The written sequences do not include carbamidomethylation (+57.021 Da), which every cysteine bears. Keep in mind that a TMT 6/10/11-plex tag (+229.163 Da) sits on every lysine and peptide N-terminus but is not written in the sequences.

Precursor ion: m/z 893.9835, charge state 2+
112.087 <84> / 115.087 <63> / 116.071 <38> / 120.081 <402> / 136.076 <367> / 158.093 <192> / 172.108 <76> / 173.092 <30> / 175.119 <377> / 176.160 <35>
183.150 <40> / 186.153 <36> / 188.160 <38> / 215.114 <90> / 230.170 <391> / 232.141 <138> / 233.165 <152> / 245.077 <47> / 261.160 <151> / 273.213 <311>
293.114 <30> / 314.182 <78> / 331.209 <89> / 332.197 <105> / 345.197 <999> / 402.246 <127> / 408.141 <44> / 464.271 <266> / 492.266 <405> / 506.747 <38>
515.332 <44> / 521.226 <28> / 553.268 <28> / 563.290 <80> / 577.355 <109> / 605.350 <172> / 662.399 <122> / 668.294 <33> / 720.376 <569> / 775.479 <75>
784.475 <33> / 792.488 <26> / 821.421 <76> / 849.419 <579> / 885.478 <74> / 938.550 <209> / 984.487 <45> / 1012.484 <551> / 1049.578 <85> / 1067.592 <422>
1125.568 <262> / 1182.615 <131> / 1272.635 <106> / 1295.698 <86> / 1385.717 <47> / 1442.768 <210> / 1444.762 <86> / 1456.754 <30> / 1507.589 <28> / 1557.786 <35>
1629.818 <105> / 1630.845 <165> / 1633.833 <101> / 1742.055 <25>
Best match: DFLDEYIFLAVGR (confident, 99%)
PTMs: only the fixed ones; Explained intensity: 85%; Residues the ladder does not order: none
Identified fragments:
y1: 175.119
y2: 232.141
y3: 331.209
y4: 402.246
y5: 515.332
y6: 662.399
y7: 775.479
y8: 938.550
y9: 1067.592
y10: 1182.615
y11: 1295.698
y12: 1442.768
b1: 345.197
b2: 492.266
b3: 605.350
b4: 720.376
b5: 849.419
b6: 1012.484
b7: 1125.568
b8: 1272.635
b9: 1385.717
b10: 1456.754
y1-NH3: 158.093
y2-NH3: 215.114
y3-NH3: 314.182
y9-H2O: 1049.578
a2: 464.271
a3: 577.355
a5: 821.421
a6: 984.487
internal-FL-CO: 233.165
internal-DE: 245.077
internal-FL: 261.160
internal-EY: 293.114
internal-FLA: 332.197
internal-DEY: 408.141
internal-LDEY: 521.226
internal-EYIF: 553.268
imm R-NH3: 112.087
imm F: 120.081
imm Y: 136.076
tag ion: 230.170

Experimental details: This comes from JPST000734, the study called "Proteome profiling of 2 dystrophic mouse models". Sample: Mus musculus. Digest: trypsin. Peptides were fragmented with HCD and the spectra were recorded on Q Exactive.